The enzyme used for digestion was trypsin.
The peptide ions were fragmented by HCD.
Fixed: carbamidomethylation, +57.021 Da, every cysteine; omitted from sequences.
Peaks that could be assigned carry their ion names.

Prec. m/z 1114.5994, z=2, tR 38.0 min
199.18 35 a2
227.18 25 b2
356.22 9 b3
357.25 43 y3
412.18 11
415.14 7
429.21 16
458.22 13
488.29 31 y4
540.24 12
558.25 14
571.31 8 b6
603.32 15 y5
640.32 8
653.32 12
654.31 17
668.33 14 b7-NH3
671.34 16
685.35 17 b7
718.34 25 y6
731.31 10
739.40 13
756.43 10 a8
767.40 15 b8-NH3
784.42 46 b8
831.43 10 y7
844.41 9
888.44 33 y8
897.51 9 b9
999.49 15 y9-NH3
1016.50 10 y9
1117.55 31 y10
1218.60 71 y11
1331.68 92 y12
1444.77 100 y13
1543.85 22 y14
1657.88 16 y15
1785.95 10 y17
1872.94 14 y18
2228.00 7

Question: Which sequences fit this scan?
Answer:
  ILESGANVILTTQGIDDMPLK (very strong)

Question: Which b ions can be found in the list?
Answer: b2, b3, b6, b7, b8 and b9.

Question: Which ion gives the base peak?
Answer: m/z 1444.77 is due to y13, that is, the last 13 residues (ILTTQGIDDMPLK), charge 1+.